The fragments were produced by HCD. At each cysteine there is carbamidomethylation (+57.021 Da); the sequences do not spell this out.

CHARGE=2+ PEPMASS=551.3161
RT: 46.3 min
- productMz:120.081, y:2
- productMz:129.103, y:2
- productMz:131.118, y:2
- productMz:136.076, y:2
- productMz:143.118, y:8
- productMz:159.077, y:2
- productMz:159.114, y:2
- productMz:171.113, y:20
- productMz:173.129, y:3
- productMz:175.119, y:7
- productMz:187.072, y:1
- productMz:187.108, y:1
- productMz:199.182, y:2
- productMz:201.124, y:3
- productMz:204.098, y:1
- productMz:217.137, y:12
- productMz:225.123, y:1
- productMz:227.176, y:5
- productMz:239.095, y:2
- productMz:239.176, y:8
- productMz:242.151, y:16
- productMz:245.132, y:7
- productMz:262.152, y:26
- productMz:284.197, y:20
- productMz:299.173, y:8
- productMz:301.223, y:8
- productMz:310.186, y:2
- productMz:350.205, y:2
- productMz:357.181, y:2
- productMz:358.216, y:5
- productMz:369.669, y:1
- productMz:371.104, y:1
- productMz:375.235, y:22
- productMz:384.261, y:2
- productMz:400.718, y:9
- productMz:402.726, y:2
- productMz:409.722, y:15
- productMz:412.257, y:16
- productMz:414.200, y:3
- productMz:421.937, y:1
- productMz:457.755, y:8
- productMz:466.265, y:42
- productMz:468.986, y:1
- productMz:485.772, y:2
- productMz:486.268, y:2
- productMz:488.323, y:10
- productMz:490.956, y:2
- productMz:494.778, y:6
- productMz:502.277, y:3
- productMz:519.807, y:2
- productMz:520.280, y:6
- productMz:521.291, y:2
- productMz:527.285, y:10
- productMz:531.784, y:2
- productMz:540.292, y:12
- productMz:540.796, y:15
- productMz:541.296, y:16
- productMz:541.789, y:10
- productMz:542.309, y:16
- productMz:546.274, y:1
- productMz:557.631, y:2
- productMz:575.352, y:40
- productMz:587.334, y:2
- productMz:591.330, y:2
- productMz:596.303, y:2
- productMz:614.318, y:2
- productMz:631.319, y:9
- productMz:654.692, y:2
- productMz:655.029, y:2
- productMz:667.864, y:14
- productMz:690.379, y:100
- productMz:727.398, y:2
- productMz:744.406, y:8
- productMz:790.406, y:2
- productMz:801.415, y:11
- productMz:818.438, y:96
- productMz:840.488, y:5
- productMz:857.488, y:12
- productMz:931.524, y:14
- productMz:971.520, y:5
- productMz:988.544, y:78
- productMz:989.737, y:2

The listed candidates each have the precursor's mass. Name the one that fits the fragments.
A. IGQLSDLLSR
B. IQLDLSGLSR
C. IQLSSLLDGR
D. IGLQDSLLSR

D, IGLQDSLLSR.

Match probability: 99%
Matched peaks: 143.12 = a2+ | 171.11 = b2+ | 173.13 = internal SL-CO | 175.12 = y1+ | 199.18 = internal LL-CO | 201.12 = internal SL | 227.18 = internal LL | 242.15 = internal LQ | 262.15 = y2+ | 284.20 = b3+ | 299.17 = internal GLQ | 357.18 = internal LQD | 375.24 = y3+ | 384.26 = a4+ | 400.72 = y7-H2O++ | 409.72 = y7++ | 412.26 = b4+ | 414.20 = internal GLQD | 457.76 = y8-NH3++ | 466.27 = y8++ | 485.77 = y9-H2O++ | 486.27 = y9-NH3++ | 488.32 = y4+ | 494.78 = y9++ | 527.29 = b5+ | 542.31 = precursor-H2O++ | 575.35 = y5+ | 596.30 = b6-H2O+ | 614.32 = b6+ | 690.38 = y6+ | 727.40 = b7+ | 801.42 = y7-NH3+ | 818.44 = y7+ | 840.49 = b8+ | 931.52 = y8+ | 971.52 = y9-NH3+ | 988.54 = y9+